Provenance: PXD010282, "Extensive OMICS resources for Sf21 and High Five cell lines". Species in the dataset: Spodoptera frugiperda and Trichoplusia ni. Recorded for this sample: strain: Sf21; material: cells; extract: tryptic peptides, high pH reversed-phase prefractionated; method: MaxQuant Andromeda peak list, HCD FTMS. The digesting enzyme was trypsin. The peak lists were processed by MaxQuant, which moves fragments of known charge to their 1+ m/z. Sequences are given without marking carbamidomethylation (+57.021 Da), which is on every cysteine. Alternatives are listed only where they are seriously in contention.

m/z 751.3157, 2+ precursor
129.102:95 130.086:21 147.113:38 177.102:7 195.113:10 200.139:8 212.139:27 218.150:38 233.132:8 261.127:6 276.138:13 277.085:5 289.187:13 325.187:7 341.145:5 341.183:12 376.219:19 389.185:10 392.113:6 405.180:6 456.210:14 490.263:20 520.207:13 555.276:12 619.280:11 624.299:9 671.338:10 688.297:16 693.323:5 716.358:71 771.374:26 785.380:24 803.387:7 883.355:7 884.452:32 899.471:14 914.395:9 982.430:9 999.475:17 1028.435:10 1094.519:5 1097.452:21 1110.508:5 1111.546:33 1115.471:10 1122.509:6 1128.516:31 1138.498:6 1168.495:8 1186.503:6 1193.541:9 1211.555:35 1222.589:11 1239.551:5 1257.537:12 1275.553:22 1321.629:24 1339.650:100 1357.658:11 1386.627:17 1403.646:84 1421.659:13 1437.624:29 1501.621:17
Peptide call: KM(ox)EDVS(ph)PENSAAK - confident
Mods: oxidation on M2 and phosphorylation on S6
Formula: C57H97N16O27PS
Error: +0.1 ppm
Matched intensity: 57%
Species: Spodoptera frugiperda
Residues the ladder does not order: K1-M2, P7-E8
Peak identities: 129.102: y1-H2O+; 716.358: y7+; 218.150: y2+; 147.113: y1+; 884.452: y9-H3PO4+; 1128.516: y11-H3PO4+; 212.139: b2-CH4SO+; 785.380: y8-H3PO4+; 1275.553: y12-H3PO4+; 1097.452: y10+; 130.086: y1-NH3+; 490.263: y5+; 376.219: y4+; 1501.621: prec+; 999.475: y10-H3PO4+; 688.297: b6-H3PO4+; 456.210: b4-CH4SO+; 289.187: y3+; 276.138: b2+; 520.207: b4+; 341.183: b3-CH4SO+; 1257.537: b12-H3PO4+; 555.276: b5-CH4SO+; 619.280: b5+; 1115.471: b10-H3PO4+; 1028.435: b9-H3PO4+; 914.395: b8-H3PO4+; 982.430: y9+; 200.139: y2-H2O+; 883.355: y8+; 392.113: internal M(ox)ED; 1186.503: b11-H3PO4+; 405.180: b3+; 341.145: internal PEN; 277.085: internal M(ox)E